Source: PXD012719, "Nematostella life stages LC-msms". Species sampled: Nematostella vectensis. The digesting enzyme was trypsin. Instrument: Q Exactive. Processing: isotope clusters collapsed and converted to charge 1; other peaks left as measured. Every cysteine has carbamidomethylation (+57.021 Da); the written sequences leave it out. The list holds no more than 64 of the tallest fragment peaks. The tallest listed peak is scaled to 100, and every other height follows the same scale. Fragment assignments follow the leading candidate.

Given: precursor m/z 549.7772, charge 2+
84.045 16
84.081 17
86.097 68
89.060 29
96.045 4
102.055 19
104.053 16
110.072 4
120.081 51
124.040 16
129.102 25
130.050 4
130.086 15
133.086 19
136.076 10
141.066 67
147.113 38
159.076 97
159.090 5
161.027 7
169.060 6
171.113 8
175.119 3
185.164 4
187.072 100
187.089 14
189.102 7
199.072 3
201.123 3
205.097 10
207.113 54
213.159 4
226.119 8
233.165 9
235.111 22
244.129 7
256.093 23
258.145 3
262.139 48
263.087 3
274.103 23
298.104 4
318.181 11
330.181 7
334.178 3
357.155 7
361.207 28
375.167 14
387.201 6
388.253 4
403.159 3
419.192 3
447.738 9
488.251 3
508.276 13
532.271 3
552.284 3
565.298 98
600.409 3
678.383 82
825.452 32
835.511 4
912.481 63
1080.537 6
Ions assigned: y1 +K at 147.11 | y2 +D at 262.14 | y3 +V at 361.21 | y4 +F at 508.28 | y5 +G at 565.30 | y6 +L at 678.38 | y7 +F at 825.45 | y8 +S at 912.48 | b2 +GE at 187.07 | b3 +S at 274.10 | y1-H2O at 129.10 | y1-NH3 at 130.09 | y2-H2O at 244.13 | y8-H2O²⁺ at 447.74 | b2-H2O at 169.06 | b3-H2O at 256.09 | b4-H2O at 403.16 | a2 at 159.08 | int(LG) at 171.11 | int(GF) at 205.10 | int(FLG) at 318.18 | int(GFVD) at 419.19 | E-H2O immonium at 84.05 | K-NH3 immonium at 84.08 | L/I immonium at 86.10 | E immonium at 102.06 | F immonium at 120.08
First choice: GESFLGFVDK
Reliability: very strong
PTMs: none
Molecular formula: C51H75N11O16
Monoisotopic mass: 1097.5393 Da
Share of listed intensity explained: 70%
Cleavages seen: 8 of 9
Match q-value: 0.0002
Observed mass: 1097.540 Da